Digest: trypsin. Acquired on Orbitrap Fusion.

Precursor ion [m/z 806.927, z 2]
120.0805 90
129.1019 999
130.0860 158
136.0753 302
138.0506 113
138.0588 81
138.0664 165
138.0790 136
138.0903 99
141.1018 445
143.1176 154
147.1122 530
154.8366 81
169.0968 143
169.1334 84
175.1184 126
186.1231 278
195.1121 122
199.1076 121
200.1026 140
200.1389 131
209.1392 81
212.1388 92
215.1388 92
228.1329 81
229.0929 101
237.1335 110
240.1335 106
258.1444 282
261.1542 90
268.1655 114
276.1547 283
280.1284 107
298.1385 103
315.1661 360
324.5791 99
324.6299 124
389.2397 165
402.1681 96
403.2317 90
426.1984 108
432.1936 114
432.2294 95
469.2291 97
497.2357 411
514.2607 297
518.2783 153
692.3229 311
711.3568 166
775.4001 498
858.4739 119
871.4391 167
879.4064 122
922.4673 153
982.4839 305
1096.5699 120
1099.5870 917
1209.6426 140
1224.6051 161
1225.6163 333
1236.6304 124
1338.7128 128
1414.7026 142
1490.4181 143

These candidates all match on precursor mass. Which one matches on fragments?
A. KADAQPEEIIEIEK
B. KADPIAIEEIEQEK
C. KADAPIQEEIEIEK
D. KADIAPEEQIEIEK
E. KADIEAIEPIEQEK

Answer: A
Per candidate, the matched b and y ions number 10 for A, 5 for B, 8 for C, 8 for D and 5 for E.

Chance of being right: 0.99
Peak annotations: 129.1019: y1-H2O; 130.0860: y1-NH3; 147.1122: y1; 200.1389: b2; 258.1444: y2-H2O; 276.1547: y2; 298.1385: b3-NH3; 315.1661: b3; 389.2397: y3; 426.1984: b8-H2O^2; 469.2291: internal-PEEI; 497.2357: b5-NH3; 514.2607: b5; 518.2783: y4; 711.3568: internal-PEEIIE; 982.4839: b9; 1099.5870: y9; 1209.6426: y10-H2O; 1224.6051: b11